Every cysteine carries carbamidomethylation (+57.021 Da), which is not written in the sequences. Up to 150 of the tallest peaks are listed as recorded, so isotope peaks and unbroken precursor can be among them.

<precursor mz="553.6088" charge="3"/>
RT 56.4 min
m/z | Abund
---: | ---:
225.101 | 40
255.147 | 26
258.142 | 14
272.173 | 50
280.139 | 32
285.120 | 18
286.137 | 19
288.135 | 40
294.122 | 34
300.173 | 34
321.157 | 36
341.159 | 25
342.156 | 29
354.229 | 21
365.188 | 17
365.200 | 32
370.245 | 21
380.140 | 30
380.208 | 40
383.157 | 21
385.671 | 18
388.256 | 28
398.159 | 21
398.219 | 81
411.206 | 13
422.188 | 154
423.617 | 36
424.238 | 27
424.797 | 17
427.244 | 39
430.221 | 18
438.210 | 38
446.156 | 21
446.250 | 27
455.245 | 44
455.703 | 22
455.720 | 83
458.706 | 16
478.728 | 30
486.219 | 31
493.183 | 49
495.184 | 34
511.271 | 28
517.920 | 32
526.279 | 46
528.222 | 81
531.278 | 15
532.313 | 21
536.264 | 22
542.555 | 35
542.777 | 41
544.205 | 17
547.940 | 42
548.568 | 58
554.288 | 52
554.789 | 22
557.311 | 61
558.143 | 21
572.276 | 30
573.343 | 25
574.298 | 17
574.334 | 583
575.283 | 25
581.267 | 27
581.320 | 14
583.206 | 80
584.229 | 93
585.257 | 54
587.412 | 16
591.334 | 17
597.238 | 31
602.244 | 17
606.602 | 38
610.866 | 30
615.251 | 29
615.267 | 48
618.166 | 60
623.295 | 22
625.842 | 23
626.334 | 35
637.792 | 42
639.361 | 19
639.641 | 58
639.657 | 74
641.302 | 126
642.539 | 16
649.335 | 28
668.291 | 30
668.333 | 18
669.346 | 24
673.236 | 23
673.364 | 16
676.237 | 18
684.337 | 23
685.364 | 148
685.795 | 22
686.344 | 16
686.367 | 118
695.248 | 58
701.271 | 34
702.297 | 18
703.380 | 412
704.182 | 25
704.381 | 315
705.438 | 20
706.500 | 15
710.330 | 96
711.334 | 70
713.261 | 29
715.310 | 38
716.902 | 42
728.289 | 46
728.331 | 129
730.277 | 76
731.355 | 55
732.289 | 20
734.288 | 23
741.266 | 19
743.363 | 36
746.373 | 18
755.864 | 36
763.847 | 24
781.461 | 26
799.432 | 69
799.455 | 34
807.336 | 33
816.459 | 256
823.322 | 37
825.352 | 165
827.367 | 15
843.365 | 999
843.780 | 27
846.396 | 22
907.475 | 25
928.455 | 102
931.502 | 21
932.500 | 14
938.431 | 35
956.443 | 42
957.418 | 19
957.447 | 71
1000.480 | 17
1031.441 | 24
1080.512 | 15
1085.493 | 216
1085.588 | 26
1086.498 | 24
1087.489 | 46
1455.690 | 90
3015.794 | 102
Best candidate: IFHGADSDIEWLQK
Certainty: 99%
Could also be: -
Mods: none; Calculated monoisotopic mass: 1657.8100 Da; Error: -3.3 ppm; Intensity explained: 56%; Bonds covered: 9 of 13
Fragment annotation:
  258.14 y2-NH3
  300.17 internal WL
  321.16 b6 2+
  342.16 internal FHG
  370.25 y3-H2O
  380.21 b3-H2O
  388.26 y3
  398.22 b3
  422.19 b8 2+
  427.24 a4
  455.25 b4
  478.73 b9 2+
  526.28 b5
  547.94 prec-NH3 3+
  557.31 y4-NH3
  574.33 y4
  623.30 b6-H2O
  641.30 b6
  685.36 y5-H2O
  686.34 y5-NH3
  686.37 y5-H2O isotope
  703.38 y5
  704.38 y5 isotope
  710.33 b7-H2O
  711.33 b7-H2O isotope
  728.33 b7
  799.43 y6-NH3
  816.46 y6
  825.35 b8-H2O
  843.37 b8
  928.46 a9
  931.50 y7
  932.50 y7 isotope
  938.43 b9-H2O
  956.44 b9
  1085.49 b10
  1086.50 b10 isotope

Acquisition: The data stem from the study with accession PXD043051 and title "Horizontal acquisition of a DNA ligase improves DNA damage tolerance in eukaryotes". The sample under study is from Adineta vaga. Conditions of this sample: material: whole animal soluble protein extract. Protein digestion was performed with trypsin. Acquired on timsTOF Pro.